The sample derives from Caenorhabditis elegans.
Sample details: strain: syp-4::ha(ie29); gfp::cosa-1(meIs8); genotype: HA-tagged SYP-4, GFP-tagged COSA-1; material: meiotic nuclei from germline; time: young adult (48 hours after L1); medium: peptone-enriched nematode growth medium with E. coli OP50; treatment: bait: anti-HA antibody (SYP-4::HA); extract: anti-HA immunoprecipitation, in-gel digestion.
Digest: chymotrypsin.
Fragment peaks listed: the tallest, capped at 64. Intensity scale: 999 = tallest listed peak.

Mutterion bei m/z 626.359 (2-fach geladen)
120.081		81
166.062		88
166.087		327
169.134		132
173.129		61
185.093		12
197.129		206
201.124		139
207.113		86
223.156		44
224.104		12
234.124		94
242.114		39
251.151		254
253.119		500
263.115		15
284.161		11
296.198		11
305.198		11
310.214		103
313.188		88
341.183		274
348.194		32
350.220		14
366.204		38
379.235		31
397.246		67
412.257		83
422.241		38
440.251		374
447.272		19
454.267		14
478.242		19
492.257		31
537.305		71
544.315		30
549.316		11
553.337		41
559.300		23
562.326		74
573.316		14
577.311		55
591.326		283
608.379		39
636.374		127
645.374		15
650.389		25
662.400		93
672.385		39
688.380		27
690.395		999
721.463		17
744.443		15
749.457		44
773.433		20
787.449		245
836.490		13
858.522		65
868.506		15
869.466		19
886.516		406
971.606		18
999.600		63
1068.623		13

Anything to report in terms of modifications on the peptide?
None.

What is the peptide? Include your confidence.
IHPSGVVPVLSF
Conf.: confident, 99%
Not ruled out: none

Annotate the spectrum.
166.087 is y1, 253.119 is y2, 366.204 is y3, 562.326 is y5, 251.151 is b2, 492.257 is b5, 591.326 is b6, 690.395 is b7, 787.449 is b8, 886.516 is b9, 999.600 is b10, 348.194 is y3-H2O, 544.315 is y5-H2O, 573.316 is b6-H2O, 672.385 is b7-H2O, 868.506 is b9-H2O, 1068.623 is b11-H2O, 223.156 is a2, 662.400 is a7, 858.522 is a9, 971.606 is a10, 169.134 is int. VP-CO, 173.129 is int. LS-CO, 185.093 is int. PS, 197.129 is int. VP, 201.124 is int. LS, 224.104 is int. PSG-H2O, 242.114 is int. PSG, 296.198 is int. VVP, 310.214 is int. PVL, 341.183 is int. PSGV, 397.246 is int. PVLS, 440.251 is int. PSGVV, 537.305 is int. PSGVVP, 120.081 is F immonium